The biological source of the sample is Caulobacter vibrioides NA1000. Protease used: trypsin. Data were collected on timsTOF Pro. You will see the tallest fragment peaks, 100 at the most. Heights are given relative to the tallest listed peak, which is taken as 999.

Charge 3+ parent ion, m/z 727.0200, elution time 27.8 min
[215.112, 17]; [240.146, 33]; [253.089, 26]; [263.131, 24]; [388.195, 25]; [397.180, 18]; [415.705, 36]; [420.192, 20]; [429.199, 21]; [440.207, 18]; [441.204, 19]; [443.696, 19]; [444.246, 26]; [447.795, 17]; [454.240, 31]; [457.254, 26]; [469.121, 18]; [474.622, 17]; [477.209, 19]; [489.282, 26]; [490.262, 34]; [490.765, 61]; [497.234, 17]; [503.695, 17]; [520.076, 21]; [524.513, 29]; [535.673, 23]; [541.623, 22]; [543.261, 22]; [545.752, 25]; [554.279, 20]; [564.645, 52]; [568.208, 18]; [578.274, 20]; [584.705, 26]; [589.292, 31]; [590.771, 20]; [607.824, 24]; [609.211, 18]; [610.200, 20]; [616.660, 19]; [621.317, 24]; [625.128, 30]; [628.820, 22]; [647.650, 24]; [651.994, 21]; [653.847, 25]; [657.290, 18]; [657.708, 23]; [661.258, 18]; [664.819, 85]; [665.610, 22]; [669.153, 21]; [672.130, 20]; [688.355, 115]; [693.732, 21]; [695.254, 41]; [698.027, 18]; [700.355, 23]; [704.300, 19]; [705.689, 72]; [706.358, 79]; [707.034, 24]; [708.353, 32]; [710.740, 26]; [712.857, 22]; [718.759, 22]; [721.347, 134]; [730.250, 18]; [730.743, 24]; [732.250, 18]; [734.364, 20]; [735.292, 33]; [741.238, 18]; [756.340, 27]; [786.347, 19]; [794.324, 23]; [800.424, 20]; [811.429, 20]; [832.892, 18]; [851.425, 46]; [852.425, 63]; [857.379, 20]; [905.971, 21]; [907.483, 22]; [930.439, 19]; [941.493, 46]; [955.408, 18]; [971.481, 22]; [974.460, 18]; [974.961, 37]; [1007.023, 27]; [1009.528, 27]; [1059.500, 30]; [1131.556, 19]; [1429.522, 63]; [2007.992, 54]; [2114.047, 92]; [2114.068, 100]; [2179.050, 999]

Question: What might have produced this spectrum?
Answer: M(+15.99)RHSEVTLDDKYVLEDGR (prob. 99%)

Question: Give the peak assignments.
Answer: {"215.112": "y(2)-NH3", "240.146": "b(2)-CH4SO", "420.192": "b(7)-H2O(2+)", "429.199": "b(7)(2+)", "441.204": "b(3)", "490.262": "y(8)(2+)", "543.261": "b(9)(2+)", "589.292": "y(5)", "657.290": "b(5)", "664.819": "b(11)(2+)", "688.355": "y(6)", "705.689": "prec-CH4SO(3+)", "721.347": "prec-NH3(3+)", "756.340": "b(6)", "851.425": "y(7)", "852.425": "b(14)(2+)", "857.379": "b(7)", "974.460": "b(16)(2+)", "974.961": "b(16)(2+) iso1", "2179.050": "prec"}